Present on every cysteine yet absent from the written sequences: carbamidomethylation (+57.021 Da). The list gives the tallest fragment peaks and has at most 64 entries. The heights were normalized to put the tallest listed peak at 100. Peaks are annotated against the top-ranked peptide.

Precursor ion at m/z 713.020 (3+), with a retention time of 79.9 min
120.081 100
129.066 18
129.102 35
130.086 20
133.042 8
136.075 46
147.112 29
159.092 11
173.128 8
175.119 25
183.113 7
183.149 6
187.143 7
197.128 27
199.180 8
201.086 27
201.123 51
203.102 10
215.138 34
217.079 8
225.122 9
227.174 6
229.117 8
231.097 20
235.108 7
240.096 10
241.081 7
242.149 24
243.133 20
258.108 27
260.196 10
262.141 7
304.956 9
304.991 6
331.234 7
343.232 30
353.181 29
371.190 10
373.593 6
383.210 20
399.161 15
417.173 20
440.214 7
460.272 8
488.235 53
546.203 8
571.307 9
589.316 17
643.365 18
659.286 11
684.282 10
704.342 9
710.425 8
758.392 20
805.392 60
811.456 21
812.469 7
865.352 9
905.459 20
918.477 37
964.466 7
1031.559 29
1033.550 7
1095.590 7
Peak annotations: 147.112: y1 | 260.196: y2 | 331.234: y3 | 460.272: y4 | 589.316: y5 | 704.342: y6 | 805.392: y7 | 918.477: y8 | 1031.559: y9 | 243.133: b2 | 371.190: b3 | 865.352: b7 | 129.102: y1-18 | 130.086: y1-17 | 571.307: y5-18 | 225.122: b2-18 | 353.181: b3-18 | 440.214: b4-18 | 684.282: b6-18 | 215.138: a2 | 136.075: Y immonium
Top candidate: ELQSEDYLQIITDEEALK
Confidence: 0.99
Mods: none
Explained intensity: 38%
Cleavages seen: 12 of 17
Protein's organism: Mus musculus
Precursor neutral mass: 2136.038 Da

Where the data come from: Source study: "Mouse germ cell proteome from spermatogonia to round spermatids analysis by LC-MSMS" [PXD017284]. The sample under study is from Mus musculus. The sample: material: male germ cells; time: round spermatids; fraction: fraction 1. Protein digestion was performed with trypsin. Spectra were recorded on Q Exactive HF using HCD fragmentation.